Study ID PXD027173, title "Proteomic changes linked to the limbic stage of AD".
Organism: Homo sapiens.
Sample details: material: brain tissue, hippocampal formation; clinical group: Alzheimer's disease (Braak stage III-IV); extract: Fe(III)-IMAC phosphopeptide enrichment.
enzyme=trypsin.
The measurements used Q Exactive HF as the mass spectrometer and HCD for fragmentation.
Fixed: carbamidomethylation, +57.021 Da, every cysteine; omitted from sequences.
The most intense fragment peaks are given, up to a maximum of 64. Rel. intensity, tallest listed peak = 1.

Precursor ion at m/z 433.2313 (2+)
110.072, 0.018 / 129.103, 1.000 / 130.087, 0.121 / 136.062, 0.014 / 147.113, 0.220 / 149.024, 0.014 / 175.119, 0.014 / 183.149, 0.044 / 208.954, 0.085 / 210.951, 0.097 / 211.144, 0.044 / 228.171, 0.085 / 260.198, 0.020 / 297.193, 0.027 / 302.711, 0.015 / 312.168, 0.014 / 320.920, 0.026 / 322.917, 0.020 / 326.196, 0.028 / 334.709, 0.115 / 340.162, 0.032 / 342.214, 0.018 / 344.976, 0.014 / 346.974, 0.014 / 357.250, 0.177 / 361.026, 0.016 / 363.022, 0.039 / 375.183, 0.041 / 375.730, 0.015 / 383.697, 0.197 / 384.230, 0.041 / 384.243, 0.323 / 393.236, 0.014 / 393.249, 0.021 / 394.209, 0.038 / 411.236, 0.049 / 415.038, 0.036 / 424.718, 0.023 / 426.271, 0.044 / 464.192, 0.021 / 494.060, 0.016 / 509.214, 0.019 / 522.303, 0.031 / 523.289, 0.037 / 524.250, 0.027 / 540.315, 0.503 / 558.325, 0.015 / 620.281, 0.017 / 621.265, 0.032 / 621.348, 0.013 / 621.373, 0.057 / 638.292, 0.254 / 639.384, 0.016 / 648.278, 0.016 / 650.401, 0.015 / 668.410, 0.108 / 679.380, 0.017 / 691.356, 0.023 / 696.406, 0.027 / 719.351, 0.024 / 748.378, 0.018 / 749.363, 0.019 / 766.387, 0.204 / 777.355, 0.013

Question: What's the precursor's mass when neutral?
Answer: Subtract 1.00728 from the m/z and multiply the result by 2: 864.448 Da.

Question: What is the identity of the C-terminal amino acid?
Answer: K, that is, lysine.

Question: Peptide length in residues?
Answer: It has 7 residues.

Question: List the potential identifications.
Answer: VKNS(+79.97)PLK (99%)

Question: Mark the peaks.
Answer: y1 = 147.113, y2 = 260.198, y3 = 357.250, y4 = 524.250, y5 = 638.292, y6 = 766.387, y6^2 = 383.697, b2 = 228.171, b3 = 342.214, b4 = 509.214, b6 = 719.351, y1-18 = 129.103, y1-17 = 130.087, y4-98 = 426.271, y5-98 = 540.315, y5-18 = 620.281, y5-17 = 621.265, y6-98 = 668.410, y6-18 = 748.378, y6-17 = 749.363, y6-98^2 = 334.709, y6-17^2 = 375.183, b2-17 = 211.144, b4-98 = 411.236, b6-98 = 621.373, a6 = 691.356, precursor-98^2 = 384.243, precursor-17^2 = 424.718

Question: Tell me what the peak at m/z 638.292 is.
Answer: m/z 638.292 is y5: the last 5 residues (NSPLK), charge 1+.